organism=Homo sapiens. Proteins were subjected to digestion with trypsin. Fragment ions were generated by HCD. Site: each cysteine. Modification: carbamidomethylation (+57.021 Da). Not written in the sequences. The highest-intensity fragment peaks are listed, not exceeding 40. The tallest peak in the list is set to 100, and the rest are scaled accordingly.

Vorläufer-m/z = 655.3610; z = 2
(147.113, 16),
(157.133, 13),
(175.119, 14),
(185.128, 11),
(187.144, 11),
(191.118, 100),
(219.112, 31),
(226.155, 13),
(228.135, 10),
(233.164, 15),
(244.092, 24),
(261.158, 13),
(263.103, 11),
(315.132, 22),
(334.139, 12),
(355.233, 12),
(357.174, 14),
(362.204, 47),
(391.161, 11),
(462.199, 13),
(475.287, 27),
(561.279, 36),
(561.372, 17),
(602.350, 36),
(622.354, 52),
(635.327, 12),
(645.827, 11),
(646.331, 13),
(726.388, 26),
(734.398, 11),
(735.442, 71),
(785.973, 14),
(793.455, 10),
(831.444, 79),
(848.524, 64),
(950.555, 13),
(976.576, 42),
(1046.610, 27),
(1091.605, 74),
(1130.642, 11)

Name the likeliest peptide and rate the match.
AFDGAILFLSQK
Confidence in the match: confident, 99%

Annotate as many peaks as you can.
{"147.11": "y1", "157.13": "int(AI-CO)", "185.13": "int(AI)", "191.12": "a2", "219.11": "b2", "233.16": "int(LF-CO)", "244.09": "int(DGA)", "261.16": "int(LF)", "263.10": "int(FD)", "334.14": "b3", "355.23": "int(GAIL)", "357.17": "int(DGAI)", "362.20": "y3", "391.16": "b4", "462.20": "b5", "475.29": "y4", "622.35": "y5", "735.44": "y6", "848.52": "y7", "976.58": "y9", "1091.61": "y10"}

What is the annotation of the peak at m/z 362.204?
m/z 362.204 is labelled y3, which refers to the last 3 residues (SQK), charge 1+.

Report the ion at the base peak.
m/z 191.118 is identified as a2, representing the first 2 residues (AF), charge 1+, minus CO.